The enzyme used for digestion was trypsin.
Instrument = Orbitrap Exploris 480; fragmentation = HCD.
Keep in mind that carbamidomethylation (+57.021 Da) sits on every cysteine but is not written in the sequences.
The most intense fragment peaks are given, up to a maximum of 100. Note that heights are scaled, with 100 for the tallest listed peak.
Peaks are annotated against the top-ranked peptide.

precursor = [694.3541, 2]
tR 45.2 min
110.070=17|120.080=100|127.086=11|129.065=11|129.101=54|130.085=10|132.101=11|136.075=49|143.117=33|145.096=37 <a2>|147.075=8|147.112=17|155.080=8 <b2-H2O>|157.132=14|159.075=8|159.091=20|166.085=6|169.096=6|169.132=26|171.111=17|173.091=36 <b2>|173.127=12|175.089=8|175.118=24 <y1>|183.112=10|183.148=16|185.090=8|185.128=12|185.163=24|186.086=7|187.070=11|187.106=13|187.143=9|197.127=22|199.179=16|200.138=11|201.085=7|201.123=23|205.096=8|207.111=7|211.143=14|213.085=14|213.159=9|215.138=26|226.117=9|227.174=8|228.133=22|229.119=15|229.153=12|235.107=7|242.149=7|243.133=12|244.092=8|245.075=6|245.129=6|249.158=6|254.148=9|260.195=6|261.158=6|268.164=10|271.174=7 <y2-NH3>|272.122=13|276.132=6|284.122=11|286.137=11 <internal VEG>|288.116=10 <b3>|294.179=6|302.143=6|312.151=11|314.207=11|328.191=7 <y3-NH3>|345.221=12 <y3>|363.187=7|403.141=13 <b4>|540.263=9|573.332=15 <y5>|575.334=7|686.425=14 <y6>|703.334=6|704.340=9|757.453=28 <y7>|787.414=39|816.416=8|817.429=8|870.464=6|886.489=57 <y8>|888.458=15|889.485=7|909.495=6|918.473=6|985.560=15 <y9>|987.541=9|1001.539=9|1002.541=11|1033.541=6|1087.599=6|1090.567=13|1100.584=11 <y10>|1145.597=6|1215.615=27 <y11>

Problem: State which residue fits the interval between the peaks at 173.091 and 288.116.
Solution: Difference 115.025, in line with aspartate (D) (residue mass 115.027).

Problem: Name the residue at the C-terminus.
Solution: R = arginine.

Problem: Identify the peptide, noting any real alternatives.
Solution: TADDVEALVEGIR, 0.99

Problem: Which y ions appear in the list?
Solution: y1, y3, y5, y6, y7, y8, y9, y10 and y11.

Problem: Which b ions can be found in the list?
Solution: b2, b3 and b4.

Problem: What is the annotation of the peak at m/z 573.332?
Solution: The peak at m/z 573.332 is the ion y5, which here means the last 5 residues (VEGIR), charge 1+.